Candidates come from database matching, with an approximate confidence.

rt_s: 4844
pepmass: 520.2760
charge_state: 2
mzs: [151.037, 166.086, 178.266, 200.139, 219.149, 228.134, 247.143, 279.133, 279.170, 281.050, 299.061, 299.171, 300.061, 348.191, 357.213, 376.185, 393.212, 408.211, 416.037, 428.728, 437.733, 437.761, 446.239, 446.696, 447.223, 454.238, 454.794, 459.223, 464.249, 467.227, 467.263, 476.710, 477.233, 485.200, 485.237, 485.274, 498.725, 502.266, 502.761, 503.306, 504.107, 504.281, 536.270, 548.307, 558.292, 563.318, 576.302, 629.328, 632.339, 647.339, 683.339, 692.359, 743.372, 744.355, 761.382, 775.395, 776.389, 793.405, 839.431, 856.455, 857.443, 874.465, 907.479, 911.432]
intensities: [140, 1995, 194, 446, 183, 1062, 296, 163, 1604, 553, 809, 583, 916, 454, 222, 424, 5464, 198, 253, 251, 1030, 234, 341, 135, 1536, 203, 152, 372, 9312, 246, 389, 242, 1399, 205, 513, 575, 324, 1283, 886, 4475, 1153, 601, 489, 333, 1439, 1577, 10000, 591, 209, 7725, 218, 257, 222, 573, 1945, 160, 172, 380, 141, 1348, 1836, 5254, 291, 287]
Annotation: 166.086 is y1 | 200.139 is internal-NL-CO | 219.149 is a2 | 228.134 is internal-NL | 247.143 is b2 | 279.170 is y2 | 299.171 is internal-ANL | 348.191 is b3 | 376.185 is y3-NH3 | 393.212 is y3 | 446.239 is y4-H2O | 447.223 is y4-NH3 | 459.223 is b4-H2O | 464.249 is y4 | 477.233 is b4 | 548.307 is a5 | 558.292 is b5-H2O | 563.318 is y5 | 576.302 is b5 | 629.328 is b6-H2O | 647.339 is b6 | 692.359 is y6 | 743.372 is b7-H2O | 744.355 is b7-NH3 | 761.382 is b7 | 775.395 is y7-H2O | 793.405 is y7 | 856.455 is b8-H2O | 857.443 is b8-NH3 | 874.465 is b8
Top hit: VFTEVANLF
Conf.: 0.99
Next best: none in contention
Modified residues: none
Theoretical neutral mass: 1038.5386 Da
Protein: Paired amphipathic helix protein Sin3b (SIN3B, O75182)
Position in protein: 213-221
Neutral mass: 1038.537 Da
Order not shown by the fragments: V1-F2

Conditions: The sample analysed here came from Homo sapiens. The sample: extract: HLA ligand immunoaffinity purification; method: Orbitrap Fusion Lumos DDA. These are peptides measured without any protease digest. Peptide fragmentation: CID.